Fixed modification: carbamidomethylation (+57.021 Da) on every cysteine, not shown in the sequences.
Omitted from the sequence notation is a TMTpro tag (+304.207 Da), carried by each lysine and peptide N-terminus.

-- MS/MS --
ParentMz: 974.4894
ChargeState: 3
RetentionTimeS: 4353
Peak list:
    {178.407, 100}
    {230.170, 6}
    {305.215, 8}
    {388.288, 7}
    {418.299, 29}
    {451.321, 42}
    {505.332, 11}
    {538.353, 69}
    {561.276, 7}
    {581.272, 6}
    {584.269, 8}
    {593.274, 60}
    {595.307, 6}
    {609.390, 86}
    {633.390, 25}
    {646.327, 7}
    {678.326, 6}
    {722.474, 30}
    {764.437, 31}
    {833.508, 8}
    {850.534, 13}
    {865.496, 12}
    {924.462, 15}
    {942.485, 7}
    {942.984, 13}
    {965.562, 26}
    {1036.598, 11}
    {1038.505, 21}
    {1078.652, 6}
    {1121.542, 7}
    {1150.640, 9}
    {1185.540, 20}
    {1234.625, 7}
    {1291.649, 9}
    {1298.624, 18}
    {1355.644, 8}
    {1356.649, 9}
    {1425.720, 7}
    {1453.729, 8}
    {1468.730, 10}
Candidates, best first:
#1 ISQMCNM(ox)LGLGDMNADQLASK [99%]
PTMs: oxidation on M7 | Elemental formula: C108[13C]14H207N29[15N]4O40S4 | Theoretical neutral mass: 2920.4412 Da | Backbone bonds with an ion: 18 of 20 | From protein: ATPase GET3 (GET3, O43681) | Taxon: Homo sapiens | Stretches of unproven order: G11-M13
Identified fragments: 609.390: y3, 538.353: y2, 451.321: y1, 764.437: b4, 722.474: y4, 418.299: b1, 965.562: y6, 633.390: b3, 1038.505: b6, 1185.540: b7, 1298.624: b8, 924.462: b5, 850.534: y5, 942.984: y15 2+ 13C, 1036.598: y7, 505.332: b2, 1468.730: b10, 1291.649: b9-CH4SO, 1150.640: y8, 1356.649: b9 13C, 1453.729: y11, 305.215: whole tag, 1355.644: b9, 833.508: y5-NH3, 1234.625: b8-CH4SO, 1121.542: b7-CH4SO, 942.485: y15 2+

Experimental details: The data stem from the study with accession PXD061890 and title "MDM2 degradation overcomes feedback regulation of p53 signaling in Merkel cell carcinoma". Derived from Homo sapiens. The digest was prepared with trypsin. For these measurements the instrument was Orbitrap Fusion Lumos and fragmentation was done by HCD.